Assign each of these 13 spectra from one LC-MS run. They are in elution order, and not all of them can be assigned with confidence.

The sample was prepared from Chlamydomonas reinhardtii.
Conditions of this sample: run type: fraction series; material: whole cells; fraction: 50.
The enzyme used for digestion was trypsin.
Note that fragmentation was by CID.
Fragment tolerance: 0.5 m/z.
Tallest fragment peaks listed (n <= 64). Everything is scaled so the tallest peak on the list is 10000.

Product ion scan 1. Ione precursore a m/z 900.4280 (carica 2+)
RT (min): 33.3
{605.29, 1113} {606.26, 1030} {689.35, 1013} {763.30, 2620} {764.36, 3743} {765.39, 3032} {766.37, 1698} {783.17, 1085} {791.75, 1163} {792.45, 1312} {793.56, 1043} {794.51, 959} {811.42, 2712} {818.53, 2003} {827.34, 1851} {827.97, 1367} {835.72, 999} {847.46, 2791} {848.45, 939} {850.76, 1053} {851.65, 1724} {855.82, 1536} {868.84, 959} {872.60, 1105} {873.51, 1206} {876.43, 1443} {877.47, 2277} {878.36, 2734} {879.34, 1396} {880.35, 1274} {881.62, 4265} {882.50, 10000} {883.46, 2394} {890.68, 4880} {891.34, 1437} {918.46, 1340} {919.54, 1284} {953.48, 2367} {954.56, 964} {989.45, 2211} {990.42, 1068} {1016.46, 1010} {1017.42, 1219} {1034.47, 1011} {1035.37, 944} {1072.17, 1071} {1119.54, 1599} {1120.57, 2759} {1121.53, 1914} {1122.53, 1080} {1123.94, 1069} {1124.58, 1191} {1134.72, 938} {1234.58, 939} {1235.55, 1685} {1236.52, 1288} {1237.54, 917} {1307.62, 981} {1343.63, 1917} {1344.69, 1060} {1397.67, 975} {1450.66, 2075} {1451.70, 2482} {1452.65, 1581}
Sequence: ALSGGAPDAAAAGTSGAAGGAAGA
Assignment confidence: fairly high, 90%
Not ruled out: none close
Calculated monoisotopic mass: 1798.8446 Da
Peak annotations: 689.35 is y10, 847.46 is y12, 918.46 is y13, 989.45 is y14, 1343.63 is y18, 811.42 is b10, 882.50 is b11, 953.48 is b12, 1397.67 is b18, 891.34 is prec-H2O++, 848.45 is y12 isotope, 883.46 is b11 isotope, 954.56 is b12 isotope, 990.42 is y14 isotope, 1344.69 is y18 isotope

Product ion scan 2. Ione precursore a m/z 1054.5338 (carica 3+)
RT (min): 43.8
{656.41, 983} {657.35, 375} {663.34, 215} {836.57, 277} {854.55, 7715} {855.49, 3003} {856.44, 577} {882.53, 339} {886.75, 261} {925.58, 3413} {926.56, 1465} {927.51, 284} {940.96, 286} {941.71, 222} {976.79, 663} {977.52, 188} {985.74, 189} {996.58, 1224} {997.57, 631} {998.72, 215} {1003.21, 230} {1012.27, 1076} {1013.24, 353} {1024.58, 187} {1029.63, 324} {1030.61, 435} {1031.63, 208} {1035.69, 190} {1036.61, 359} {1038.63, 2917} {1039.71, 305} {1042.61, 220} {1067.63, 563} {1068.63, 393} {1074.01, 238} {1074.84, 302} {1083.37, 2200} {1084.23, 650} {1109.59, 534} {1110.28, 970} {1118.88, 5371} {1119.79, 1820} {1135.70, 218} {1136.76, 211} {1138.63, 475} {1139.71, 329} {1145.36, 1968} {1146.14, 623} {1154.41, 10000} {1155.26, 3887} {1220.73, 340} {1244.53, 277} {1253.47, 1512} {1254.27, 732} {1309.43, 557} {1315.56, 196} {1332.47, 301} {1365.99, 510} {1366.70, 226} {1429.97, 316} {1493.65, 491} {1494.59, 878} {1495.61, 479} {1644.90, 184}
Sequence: SDEMVVRPPPSAAAATGTAAAAAAAAPTPQQQR as its M+1 isotope
Assignment confidence: fairly high, 90%
Not ruled out: none close
Calculated monoisotopic mass: 3159.5731 Da
Peak annotations: 656.41 is y5, 854.55 is y7, 925.58 is y8, 996.58 is y9, 1067.63 is y10, 1138.63 is y11, 940.96 is b20++, 976.79 is b21++, 1012.27 is b22++, 1083.37 is b24++, 1118.88 is b25++, 1154.41 is b26++, 1253.47 is b28++, 1365.99 is b30++, 1429.97 is b31++, 836.57 is y7-H2O, 1038.63 is b23-H2O++, 1145.36 is b26-H2O++, 657.35 is y5 isotope, 855.49 is y7 isotope, 926.56 is y8 isotope, 997.57 is y9 isotope, 1068.63 is y10 isotope, 1139.71 is y11 isotope

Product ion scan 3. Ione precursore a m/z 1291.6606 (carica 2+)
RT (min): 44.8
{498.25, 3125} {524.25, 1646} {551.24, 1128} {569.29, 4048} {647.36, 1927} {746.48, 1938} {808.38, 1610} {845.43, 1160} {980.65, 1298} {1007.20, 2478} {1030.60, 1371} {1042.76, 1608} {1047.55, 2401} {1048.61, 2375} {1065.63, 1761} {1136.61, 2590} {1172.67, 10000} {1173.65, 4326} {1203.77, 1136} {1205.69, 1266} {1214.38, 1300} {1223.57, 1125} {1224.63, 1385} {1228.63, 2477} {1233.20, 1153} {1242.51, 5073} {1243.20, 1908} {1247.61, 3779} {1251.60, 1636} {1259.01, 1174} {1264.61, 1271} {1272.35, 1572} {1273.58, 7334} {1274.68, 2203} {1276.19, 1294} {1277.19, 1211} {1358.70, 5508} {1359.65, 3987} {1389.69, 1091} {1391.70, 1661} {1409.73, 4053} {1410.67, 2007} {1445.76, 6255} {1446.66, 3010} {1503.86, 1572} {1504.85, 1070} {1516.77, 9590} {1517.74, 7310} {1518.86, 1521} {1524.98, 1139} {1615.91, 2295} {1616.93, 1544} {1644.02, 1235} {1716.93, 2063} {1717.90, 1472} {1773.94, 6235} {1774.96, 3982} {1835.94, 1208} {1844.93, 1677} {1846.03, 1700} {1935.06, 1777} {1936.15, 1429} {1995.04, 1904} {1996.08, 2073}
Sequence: AAAAAAAAPAAGTVASGEPTEVVELGSNK as its M+1 isotope
Assignment confidence: fairly high, 90%
Not ruled out: none close
Calculated monoisotopic mass: 2580.3031 Da
Peak annotations: 647.36 is y6, 746.48 is y7, 845.43 is y8, 1172.67 is y11, 1358.70 is y13, 1445.76 is y14, 1516.77 is y15, 1615.91 is y16, 1716.93 is y17, 1773.94 is y18, 1844.93 is y19, 1007.20 is y21++, 1042.76 is y22++, 498.25 is b7, 569.29 is b8, 808.38 is b11, 1065.63 is b14, 1136.61 is b15, 1223.57 is b16, 1409.73 is b18, 1835.94 is b22, 1935.06 is b23, 1995.04 is y21-H2O, 551.24 is b8-H2O, 1047.55 is b14-H2O, 1205.69 is b16-H2O, 1391.70 is b18-H2O, 1173.65 is y11 isotope, 1359.65 is y13 isotope, 1410.67 is b18 isotope, 1446.66 is y14 isotope, 1517.74 is y15 isotope, 1616.93 is y16 isotope, 1717.90 is y17 isotope, 1774.96 is y18 isotope, 1846.03 is y19 isotope, 1936.15 is b23 isotope, 1996.08 is y21-H2O isotope

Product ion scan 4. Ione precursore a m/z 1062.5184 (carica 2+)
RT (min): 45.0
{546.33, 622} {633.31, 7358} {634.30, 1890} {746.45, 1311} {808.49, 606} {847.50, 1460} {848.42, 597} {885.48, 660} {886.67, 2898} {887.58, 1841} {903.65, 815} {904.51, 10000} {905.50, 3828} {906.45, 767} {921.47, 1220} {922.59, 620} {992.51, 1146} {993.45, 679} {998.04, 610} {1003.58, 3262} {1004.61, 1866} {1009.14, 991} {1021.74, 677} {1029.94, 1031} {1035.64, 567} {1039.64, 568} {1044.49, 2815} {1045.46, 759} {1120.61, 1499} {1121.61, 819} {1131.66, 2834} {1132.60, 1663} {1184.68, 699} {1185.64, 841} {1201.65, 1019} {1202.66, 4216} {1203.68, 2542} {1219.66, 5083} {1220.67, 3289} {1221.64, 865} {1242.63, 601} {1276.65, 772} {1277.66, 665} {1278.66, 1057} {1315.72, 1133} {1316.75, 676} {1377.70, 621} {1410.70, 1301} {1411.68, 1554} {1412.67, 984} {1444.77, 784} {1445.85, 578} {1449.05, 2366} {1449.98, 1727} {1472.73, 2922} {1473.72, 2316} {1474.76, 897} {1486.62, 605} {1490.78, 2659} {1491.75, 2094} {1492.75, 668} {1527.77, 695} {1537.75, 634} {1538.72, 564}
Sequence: M[Oxidation]ISTTEEIAQVGTISANGER as its M+1 isotope
Assignment confidence: high, 99%
Not ruled out: none close
Calculated monoisotopic mass: 2122.0212 Da
Peak annotations: 546.33 is y5, 633.31 is y6, 746.45 is y7, 847.50 is y8, 904.51 is y9, 1003.58 is y10, 1131.66 is y11, 1202.66 is y12, 1315.72 is y13, 1444.77 is y14, 808.49 is b7, 921.47 is b8, 992.51 is b9, 1120.61 is b10, 1219.66 is b11, 1276.65 is b12, 1377.70 is b13, 1490.78 is b14, 1184.68 is y12-H2O, 1185.64 is y12-NH3, 1201.65 is b11-H2O, 1472.73 is b14-H2O, 634.30 is y6 isotope, 848.42 is y8 isotope, 905.50 is y9 isotope, 922.59 is b8 isotope, 993.45 is b9 isotope, 1004.61 is y10 isotope, 1121.61 is b10 isotope, 1132.60 is y11 isotope, 1203.68 is y12 isotope, 1220.67 is b11 isotope, 1277.66 is b12 isotope, 1316.75 is y13 isotope, 1445.85 is y14 isotope, 1491.75 is b14 isotope

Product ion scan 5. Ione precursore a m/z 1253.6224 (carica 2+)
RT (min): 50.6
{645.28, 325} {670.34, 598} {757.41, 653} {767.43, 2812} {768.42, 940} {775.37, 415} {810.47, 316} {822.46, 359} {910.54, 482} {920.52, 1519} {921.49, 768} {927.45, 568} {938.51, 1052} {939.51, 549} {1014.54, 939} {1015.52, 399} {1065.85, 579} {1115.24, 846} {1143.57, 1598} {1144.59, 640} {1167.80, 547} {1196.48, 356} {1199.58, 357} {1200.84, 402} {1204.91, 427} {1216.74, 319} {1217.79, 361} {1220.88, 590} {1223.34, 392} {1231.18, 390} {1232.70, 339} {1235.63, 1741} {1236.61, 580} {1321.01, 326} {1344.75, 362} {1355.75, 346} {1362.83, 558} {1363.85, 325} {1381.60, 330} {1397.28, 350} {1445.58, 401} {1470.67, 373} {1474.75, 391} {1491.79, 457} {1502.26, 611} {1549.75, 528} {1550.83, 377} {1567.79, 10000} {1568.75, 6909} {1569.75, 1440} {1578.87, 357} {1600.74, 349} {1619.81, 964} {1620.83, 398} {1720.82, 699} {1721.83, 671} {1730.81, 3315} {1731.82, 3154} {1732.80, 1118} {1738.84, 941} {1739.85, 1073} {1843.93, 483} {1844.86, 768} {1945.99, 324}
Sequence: YLVQGTLYPDVIESC[Carbamidomethyl]PPPGSGQK as its M+1 isotope
Assignment confidence: high, 99%
Not ruled out: none close
Calculated monoisotopic mass: 2504.2257 Da
Peak annotations: 670.34 is y7, 767.43 is y8, 927.45 is y9, 1014.54 is y10, 1143.57 is y11, 1355.75 is y13, 1470.67 is y14, 1567.79 is y15, 1730.81 is y16, 1843.93 is y17, 1115.24 is y21++, 938.51 is b8, 1362.83 is b12, 1491.79 is b13, 1578.87 is b14, 1738.84 is b15, 1549.75 is y15-H2O, 645.28 is b6-NH3, 757.41 is b7-H2O, 920.52 is b8-H2O, 1232.70 is b11-NH3, 1344.75 is b12-H2O, 1474.75 is b13-NH3, 1720.82 is b15-H2O, 910.54 is a8, 768.42 is y8 isotope, 939.51 is b8 isotope, 1015.52 is y10 isotope, 1144.59 is y11 isotope, 1363.85 is b12 isotope, 1568.75 is y15 isotope, 1731.82 is y16 isotope, 1739.85 is b15 isotope

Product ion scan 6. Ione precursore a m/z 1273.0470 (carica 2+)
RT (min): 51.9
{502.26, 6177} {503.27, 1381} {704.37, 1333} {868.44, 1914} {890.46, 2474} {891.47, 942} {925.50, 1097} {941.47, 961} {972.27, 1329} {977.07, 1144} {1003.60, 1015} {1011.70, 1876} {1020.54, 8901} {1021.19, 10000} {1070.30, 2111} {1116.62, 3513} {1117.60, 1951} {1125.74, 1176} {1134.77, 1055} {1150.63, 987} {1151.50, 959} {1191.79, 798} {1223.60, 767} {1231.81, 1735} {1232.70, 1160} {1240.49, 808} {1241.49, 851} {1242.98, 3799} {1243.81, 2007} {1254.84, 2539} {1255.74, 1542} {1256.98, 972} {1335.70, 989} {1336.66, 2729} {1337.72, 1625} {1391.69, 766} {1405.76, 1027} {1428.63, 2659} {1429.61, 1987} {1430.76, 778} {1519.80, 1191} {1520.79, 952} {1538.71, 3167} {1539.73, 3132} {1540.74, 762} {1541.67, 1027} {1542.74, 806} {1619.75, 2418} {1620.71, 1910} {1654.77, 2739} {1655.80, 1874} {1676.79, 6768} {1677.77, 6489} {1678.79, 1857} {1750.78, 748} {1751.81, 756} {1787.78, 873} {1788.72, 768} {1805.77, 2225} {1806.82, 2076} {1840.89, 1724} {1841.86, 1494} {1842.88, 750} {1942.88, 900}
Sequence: FEEVPHEGPMC[Carbamidomethyl]DLLWSDPDDR as its M+1 isotope
Assignment confidence: high, 99%
Not ruled out: none close
Calculated monoisotopic mass: 2543.0733 Da
Peak annotations: 502.26 is y4, 704.37 is y6, 890.46 is y7, 1003.60 is y8, 1116.62 is y9, 1391.69 is y11, 1619.75 is y13, 1676.79 is y14, 1805.77 is y15, 1942.88 is y16, 1020.54 is y17++, 1134.77 is y19++, 868.44 is b7, 925.50 is b8, 1428.63 is b12, 1541.67 is b13, 1654.77 is b14, 1840.89 is b15, 1787.78 is y15-H2O, 1125.74 is y19-H2O++, 503.27 is y4 isotope, 891.47 is y7 isotope, 1117.60 is y9 isotope, 1429.61 is b12 isotope, 1542.74 is b13 isotope, 1620.71 is y13 isotope, 1655.80 is b14 isotope, 1677.77 is y14 isotope, 1806.82 is y15 isotope, 1841.86 is b15 isotope

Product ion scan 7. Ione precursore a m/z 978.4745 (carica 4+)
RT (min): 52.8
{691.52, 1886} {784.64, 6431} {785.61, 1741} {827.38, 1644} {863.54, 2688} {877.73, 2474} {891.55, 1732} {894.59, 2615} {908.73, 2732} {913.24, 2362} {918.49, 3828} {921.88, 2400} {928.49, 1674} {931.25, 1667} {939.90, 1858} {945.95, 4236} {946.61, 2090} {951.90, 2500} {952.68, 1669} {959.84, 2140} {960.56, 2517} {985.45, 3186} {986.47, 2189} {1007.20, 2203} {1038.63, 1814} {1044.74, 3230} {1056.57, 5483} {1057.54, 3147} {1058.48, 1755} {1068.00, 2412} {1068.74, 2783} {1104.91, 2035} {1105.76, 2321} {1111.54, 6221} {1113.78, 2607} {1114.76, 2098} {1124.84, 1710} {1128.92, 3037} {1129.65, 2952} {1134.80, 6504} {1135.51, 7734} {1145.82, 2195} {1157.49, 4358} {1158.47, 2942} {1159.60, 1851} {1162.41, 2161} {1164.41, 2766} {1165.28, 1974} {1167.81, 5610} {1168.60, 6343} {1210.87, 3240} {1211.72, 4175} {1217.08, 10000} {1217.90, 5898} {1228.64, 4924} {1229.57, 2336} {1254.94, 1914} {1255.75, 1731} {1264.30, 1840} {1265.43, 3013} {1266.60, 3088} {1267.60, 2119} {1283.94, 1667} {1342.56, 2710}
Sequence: FLFVAEAIYKAQAETGEVKGHYLNATAGTC[Carbamidomethyl]EEMMK as its M+3 isotope
Assignment confidence: fairly high, 95%
Not ruled out: none close
Calculated monoisotopic mass: 3906.8631 Da
Peak annotations: 827.38 is y6, 928.49 is y7, 985.45 is y8, 1056.57 is y9, 1157.49 is y10, 1342.56 is y12, 1113.78 is y20++, 1164.41 is y21++, 1264.30 is y23++, 1134.80 is y31+++, 891.55 is b8, 691.52 is b12++, 1145.82 is b21++, 1283.94 is b23++, 1228.64 is y11 or y22++, 986.47 is y8 isotope, 1057.54 is y9 isotope, 1158.47 is y10 isotope

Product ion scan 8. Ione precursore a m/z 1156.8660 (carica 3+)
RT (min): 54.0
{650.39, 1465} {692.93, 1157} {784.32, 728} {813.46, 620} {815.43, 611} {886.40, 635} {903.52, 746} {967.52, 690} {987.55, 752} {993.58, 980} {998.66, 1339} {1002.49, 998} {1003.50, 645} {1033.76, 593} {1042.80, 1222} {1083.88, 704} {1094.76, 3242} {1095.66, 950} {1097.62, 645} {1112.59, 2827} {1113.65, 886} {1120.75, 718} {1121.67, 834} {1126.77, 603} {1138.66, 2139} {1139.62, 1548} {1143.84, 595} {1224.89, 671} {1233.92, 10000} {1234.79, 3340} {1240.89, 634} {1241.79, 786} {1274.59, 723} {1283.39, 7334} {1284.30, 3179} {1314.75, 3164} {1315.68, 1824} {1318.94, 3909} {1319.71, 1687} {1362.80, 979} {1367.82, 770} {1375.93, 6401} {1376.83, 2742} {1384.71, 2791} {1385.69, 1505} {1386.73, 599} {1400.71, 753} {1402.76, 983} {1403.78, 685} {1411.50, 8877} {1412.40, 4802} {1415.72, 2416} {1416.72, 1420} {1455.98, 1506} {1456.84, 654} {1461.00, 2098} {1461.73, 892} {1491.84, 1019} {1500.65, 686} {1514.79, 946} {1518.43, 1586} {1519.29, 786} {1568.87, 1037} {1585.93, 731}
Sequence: AEMTDVANAVYDGTDAVMLSGETANGAYPHAAVR as its M+1 isotope
Assignment confidence: medium, 80%
Not ruled out: AEMTDVANAVYDGTDAVMLSGETAN[Deamidated]GAYPHAAVR, very low, 5%
A deamidated peptide is hard to tell from a heavier isotope of the unmodified one.
Peak annotations under the best match: 650.39 is y6, 813.46 is y7, 1126.77 is y11, 1500.65 is y15, 1094.76 is y22++, 1233.92 is y24++, 1283.39 is y25++, 1318.94 is y26++, 1375.93 is y27++, 1411.50 is y28++, 1461.00 is y29++, 1518.43 is y30++, 1568.87 is y31++, 903.52 is b9, 1002.49 is b10, 815.43 is b8-NH3, 886.40 is b9-NH3, 1400.71 is b28-H2O++, 1003.50 is b10 isotope

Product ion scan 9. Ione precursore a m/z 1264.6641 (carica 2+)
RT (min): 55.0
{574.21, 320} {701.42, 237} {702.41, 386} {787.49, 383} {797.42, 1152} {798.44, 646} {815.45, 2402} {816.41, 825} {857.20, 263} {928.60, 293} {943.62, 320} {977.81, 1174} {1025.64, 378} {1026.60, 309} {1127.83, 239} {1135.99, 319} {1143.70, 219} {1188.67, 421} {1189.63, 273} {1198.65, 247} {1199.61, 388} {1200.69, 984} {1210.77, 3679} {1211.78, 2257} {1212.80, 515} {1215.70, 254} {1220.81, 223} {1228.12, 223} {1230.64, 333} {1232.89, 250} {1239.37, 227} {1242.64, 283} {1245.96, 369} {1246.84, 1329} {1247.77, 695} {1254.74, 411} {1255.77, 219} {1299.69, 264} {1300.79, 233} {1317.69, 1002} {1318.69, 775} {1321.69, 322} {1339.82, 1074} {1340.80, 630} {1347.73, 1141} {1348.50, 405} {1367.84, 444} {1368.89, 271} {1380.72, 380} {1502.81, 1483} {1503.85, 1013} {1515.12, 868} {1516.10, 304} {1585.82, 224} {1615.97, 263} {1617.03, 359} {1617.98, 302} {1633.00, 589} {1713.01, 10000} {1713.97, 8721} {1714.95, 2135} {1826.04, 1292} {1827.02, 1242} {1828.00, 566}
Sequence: AWNSDKLPIYEPGLLEVVQEAR as its M+1 isotope
Assignment confidence: fairly high, 90%
Not ruled out: none close
Calculated monoisotopic mass: 2526.3118 Da
Peak annotations: 701.42 is y6, 943.62 is y8, 1210.77 is y11, 1339.82 is y12, 1502.81 is y13, 1615.97 is y14, 1713.01 is y15, 857.20 is y15++, 1826.04 is y16, 977.81 is y17++, 574.21 is b5, 702.41 is b6, 815.45 is b7, 1025.64 is b9, 1188.67 is b10, 1317.69 is b11, 1827.02 is b16, 1321.69 is y12-H2O, 797.42 is b7-H2O, 1299.69 is b11-H2O, 787.49 is a7, 816.41 is b7 isotope, 1026.60 is b9 isotope, 1189.63 is b10 isotope, 1211.78 is y11 isotope, 1318.69 is b11 isotope, 1340.80 is y12 isotope, 1503.85 is y13 isotope, 1713.97 is y15 isotope, 1828.00 is b16 isotope

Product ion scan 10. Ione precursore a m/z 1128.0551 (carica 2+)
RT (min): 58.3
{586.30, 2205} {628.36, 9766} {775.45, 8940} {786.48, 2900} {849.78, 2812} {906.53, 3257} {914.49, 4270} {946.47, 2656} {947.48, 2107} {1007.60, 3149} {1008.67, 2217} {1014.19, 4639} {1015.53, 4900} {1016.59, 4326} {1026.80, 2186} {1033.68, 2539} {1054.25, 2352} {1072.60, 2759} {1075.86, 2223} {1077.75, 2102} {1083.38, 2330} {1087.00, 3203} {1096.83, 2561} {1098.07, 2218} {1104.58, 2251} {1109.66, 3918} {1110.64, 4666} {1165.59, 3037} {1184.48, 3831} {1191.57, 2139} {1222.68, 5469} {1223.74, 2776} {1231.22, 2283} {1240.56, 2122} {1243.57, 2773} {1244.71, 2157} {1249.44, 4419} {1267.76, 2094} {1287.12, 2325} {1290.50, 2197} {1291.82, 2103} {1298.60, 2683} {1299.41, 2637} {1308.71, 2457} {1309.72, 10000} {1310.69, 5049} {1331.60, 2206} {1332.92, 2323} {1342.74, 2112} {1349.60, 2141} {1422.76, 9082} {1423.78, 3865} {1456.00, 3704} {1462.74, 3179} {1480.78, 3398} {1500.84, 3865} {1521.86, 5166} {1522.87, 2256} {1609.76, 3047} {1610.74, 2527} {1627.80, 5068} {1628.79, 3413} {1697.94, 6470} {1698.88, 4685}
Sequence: DLYN[Deamidated]NIVLSGGTTMFPGIADR
Assignment confidence: low, 55%
Not ruled out: DLYNN[Deamidated]IVLSGGTTMFPGIADR, low, 40%
Localization is not certain.
Peak annotations under the best match: 628.36 is y6, 775.45 is y7, 906.53 is y8, 1007.60 is y9, 1165.59 is y11, 1222.68 is y12, 1309.72 is y13, 1422.76 is y14, 1521.86 is y15, 1014.19 is y19++, 946.47 is b8, 1033.68 is b9, 1349.60 is b13, 1480.78 is b14, 1627.80 is b15, 1015.53 is b9-H2O, 1072.60 is b10-H2O, 1462.74 is b14-H2O, 1008.67 is y9 isotope, 1223.74 is y12 isotope, 1310.69 is y13 isotope, 1423.78 is y14 isotope, 1522.87 is y15 isotope, 1628.79 is b15 isotope

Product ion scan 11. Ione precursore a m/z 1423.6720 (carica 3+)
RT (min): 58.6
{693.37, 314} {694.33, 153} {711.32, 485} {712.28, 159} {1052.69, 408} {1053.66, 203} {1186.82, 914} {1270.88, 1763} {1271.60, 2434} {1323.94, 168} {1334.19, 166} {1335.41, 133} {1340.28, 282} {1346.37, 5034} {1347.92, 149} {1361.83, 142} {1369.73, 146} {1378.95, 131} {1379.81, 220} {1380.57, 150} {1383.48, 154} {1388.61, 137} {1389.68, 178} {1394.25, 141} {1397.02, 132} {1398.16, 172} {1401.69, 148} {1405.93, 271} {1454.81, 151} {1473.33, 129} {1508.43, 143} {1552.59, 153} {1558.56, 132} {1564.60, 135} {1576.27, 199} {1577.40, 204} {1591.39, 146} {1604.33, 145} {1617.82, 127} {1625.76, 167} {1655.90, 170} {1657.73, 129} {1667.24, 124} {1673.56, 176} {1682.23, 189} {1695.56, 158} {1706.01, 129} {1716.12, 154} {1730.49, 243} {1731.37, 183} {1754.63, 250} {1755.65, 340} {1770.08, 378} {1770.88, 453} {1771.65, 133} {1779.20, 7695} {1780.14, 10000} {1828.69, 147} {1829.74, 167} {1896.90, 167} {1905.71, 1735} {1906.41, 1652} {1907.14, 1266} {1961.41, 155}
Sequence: MTPQPGVPPEEC[Carbamidomethyl]GAAVAAESSTGTWTTVWTDGLTSLDRYK as its M+2 isotope
Assignment confidence: fairly high, 90%
Not ruled out: none close
Calculated monoisotopic mass: 4265.9885 Da
Peak annotations: 1052.69 is y9, 1755.65 is y15, 1730.49 is y32++, 1779.20 is y33++, 1905.71 is y36++, 1270.88 is y36+++, 711.32 is b7, 1770.08 is y33-H2O++, 693.37 is b7-H2O, 712.28 is b7 isotope, 1053.66 is y9 isotope

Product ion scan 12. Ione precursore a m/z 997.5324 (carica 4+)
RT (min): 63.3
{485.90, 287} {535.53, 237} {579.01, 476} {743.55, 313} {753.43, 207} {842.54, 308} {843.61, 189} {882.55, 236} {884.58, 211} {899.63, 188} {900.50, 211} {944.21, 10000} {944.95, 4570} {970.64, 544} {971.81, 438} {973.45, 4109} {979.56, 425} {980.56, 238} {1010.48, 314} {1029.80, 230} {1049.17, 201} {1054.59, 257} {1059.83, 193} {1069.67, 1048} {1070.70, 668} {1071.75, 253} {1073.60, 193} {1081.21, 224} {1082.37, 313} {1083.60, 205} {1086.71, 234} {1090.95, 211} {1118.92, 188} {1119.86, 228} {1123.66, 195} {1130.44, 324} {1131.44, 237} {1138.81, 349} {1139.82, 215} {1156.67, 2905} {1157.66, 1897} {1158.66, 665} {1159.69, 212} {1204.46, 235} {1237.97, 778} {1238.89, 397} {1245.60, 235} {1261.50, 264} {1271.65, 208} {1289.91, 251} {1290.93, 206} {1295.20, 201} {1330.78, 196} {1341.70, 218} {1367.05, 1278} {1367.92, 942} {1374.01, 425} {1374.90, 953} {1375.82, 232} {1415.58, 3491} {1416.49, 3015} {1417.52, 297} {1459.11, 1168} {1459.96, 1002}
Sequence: REGSVTIVGAVSPPGGDFSDPVTAATLAIVQVFWGLDKK as its M+2 isotope
Assignment confidence: fairly high, 85%
Not ruled out: REGSVTIVGAVSPPGGDFSDPVTAATLAIVQ[Deamidated]VFWGLDKK as its M+1 isotope, very low, 5%
A deamidated peptide is hard to tell from a heavier isotope of the unmodified one.
Calculated monoisotopic mass: 3984.0997 Da
Peak annotations under the best match: 1086.71 is y20++, 1130.44 is y21++, 1261.50 is y23++, 1289.91 is y24++, 1367.05 is y26++, 1415.58 is y27++, 944.21 is y27+++, 1459.11 is y28++, 743.55 is b7, 842.54 is b8, 899.63 is b9, 970.64 is b10, 1069.67 is b11, 1156.67 is b12, 882.55 is b9-NH3, 1374.90 is b29-H2O++, 843.61 is b8 isotope, 1070.70 is b11 isotope, 1157.66 is b12 isotope

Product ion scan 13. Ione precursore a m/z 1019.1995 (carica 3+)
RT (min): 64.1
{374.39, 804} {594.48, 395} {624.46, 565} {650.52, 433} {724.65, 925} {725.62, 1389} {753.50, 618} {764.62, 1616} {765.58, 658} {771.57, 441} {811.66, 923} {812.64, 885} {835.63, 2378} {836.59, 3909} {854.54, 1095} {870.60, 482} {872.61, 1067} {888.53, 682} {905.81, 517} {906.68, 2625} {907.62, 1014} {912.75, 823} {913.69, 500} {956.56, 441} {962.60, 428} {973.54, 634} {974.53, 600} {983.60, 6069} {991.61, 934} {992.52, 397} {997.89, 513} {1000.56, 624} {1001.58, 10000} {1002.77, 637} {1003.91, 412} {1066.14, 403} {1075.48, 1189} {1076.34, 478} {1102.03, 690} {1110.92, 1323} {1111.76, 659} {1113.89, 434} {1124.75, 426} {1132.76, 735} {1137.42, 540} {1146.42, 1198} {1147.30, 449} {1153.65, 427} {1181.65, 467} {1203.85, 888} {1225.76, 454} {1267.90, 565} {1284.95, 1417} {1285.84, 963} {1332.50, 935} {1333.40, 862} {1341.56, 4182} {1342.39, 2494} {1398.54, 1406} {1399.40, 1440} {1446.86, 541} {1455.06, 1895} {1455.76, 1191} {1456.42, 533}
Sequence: WDDEFVKVDQATLFDLILAANYLNIK as its M+1 isotope
Assignment confidence: medium, 80%
Not ruled out: WDDEFVKVDQ[Deamidated]ATLFDLILAANYLNIK, very low, 10%
A deamidated peptide is hard to tell from a heavier isotope of the unmodified one.
Peak annotations under the best match: 374.39 is y3, 650.52 is y5, 764.62 is y6, 835.63 is y7, 906.68 is y8, 1132.76 is y10, 905.81 is b15++, 1075.48 is b18++, 1110.92 is b19++, 1146.42 is b20++, 1284.95 is b22++, 1341.56 is b23++, 1398.54 is b24++, 1455.06 is b25++, 1066.14 is b18-H2O++, 1332.50 is b23-H2O++, 991.61 is a8, 1001.58 is b8-H2O or y9-H2O, 765.58 is y6 isotope, 907.62 is y8 isotope